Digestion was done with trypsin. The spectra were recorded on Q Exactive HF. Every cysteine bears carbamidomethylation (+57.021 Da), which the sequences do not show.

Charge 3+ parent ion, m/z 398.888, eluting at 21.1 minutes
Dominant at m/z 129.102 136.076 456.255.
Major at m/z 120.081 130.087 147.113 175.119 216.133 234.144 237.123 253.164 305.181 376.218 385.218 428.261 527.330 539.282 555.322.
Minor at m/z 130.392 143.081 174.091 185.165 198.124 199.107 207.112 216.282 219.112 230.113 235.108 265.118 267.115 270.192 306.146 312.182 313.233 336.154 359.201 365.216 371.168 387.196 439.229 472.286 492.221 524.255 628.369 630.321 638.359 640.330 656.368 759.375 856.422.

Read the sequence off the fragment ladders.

Given a precursor m/z of 398.888 and a charge of 3+, the neutral mass equals 1193.642 Da.

The y series goes from the C-terminus, and its starting value is water plus a proton (19.018):
y1 147.113: +128.095 = K
y2 234.144: +87.031 = S
y3 305.181: +71.037 = A
y4 376.218: +71.037 = A
y5 539.282: +163.064 = Y
y6 640.330: +101.048 = T
Whole peptide (MH+) minus the last y ion: 554.32 = unidentified residues

The b-ion series, read from the N-terminus, with a start of 1.007 (one proton):
b2 270.192: +269.185 = possibly L/I + R
b3 385.218: +115.026 = D
b4 456.255: +71.037 = A
b5 555.322: +99.067 = V
b6 656.368: +101.046 = T

Together the steps give {269.185}DAVTYAASK, with each open stretch written as its mass.

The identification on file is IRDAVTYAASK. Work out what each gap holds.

IR weighs 269.185, for the gap of 269.185.
Total: 1193.640 Da calculated, 1193.642 Da from the precursor.

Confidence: very strong
Ion assignments:
  129.102 y1-18
  130.087 y1-17
  136.076 imm Y
  143.081 AA internal
  147.113 y1
  207.112 YA-28 internal
  216.133 y2-18
  230.113 AAS internal
  234.144 y2
  235.108 YA internal
  237.123 TY-28 internal
  253.164 b2-17
  265.118 TY internal
  270.192 b2
  305.181 y3
  306.146 YAA internal
  336.154 TYA internal
  376.218 y4
  385.218 b3
  428.261 a4
  439.229 b4-17
  456.255 b4
  527.330 a5
  539.282 y5
  555.322 b5
  638.359 b6-18
  640.330 y6
  656.368 b6